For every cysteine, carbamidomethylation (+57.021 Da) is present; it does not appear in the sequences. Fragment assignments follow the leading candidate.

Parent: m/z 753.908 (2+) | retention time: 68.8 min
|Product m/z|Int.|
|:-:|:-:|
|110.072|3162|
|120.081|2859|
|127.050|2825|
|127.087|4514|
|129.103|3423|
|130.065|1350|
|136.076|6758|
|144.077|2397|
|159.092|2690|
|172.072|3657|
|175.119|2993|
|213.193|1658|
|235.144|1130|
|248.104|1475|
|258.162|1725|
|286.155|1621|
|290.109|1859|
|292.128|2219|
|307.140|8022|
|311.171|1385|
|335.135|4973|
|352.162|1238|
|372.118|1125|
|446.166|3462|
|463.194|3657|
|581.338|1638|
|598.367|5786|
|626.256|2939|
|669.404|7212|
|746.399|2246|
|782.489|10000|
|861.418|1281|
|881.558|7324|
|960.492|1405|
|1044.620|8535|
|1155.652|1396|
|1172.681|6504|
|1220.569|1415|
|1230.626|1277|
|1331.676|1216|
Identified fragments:
175.119  y_1
598.367  y_5
669.404  y_6
782.489  y_7
881.558  y_8
1044.620  y_9
1172.681  y_10
172.072  b_2
335.135  b_3
463.194  b_4
626.256  b_5
581.338  y_5-17
1155.652  y_10-17
446.166  b_4-17
144.077  a_2
307.140  a_3
292.128  YQ internal
311.171  PNV internal
136.076  imm. Y
Proposed sequence: GNYQYVLAPNVIR, 0.99
Calculated monoisotopic mass: 1505.7991 Da
Bond coverage: 8 of 12
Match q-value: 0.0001
Order not fixed by the main ion series: G1-N2, P9-I12

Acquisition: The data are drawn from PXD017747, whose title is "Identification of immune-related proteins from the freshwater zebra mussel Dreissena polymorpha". The sample is from Dreissena polymorpha. Proteolysis: trypsin. Analysis was carried out on Q Exactive HF.